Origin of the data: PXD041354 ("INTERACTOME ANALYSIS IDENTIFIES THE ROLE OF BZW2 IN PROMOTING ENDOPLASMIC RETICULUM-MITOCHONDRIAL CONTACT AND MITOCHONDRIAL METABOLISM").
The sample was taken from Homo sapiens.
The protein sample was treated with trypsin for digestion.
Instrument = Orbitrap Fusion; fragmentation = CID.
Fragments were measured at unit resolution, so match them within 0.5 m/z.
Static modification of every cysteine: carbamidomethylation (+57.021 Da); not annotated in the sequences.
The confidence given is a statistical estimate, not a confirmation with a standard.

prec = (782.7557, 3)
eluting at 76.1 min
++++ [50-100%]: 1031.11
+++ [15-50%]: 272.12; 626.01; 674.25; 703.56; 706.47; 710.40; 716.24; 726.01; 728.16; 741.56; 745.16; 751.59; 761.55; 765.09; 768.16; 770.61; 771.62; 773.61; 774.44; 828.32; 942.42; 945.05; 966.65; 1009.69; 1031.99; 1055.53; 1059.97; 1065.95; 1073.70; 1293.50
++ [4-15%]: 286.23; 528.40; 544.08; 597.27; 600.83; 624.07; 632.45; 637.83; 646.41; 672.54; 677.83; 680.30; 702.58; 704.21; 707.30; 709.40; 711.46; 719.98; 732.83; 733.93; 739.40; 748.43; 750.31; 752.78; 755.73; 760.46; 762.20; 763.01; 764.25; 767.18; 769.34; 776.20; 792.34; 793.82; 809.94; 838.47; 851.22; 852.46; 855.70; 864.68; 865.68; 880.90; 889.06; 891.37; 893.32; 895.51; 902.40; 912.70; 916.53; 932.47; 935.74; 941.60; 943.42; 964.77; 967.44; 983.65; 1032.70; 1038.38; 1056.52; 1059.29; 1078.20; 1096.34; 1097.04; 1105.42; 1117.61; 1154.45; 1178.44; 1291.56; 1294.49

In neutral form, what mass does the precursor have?
Mass (neutral) 2345.245 Da, computed as (m/z − 1.00728) × 3.

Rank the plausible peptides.
LSQECPIK[+8.0142]EVVLYVK[+8.0142]EEMK[+8.0142]
Certainty: very strong

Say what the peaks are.
1031.11 [b17++], 945.05 [y15++], 1009.69 [y16++], 942.42 [y7], 1055.53 [y8], 1073.70 [y17++], 828.32 [b7], 966.65 [b16++], 286.23 [y2], 943.42 [y7 iso1], 680.30 [y5], 544.08 [y4], 646.41 [b11++], 1291.56 [b11], 1056.52 [y8 iso1]

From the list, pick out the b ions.
b7, b11, b16 and b17.

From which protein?
eIF5-mimic protein 1 (BZW2, Q9Y6E2), residues 266 to 284.

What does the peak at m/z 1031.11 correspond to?
The peak at m/z 1031.11 belongs to b17++, i.e. the first 17 residues (LSQECPIKEVVLYVKEE), charge 2+.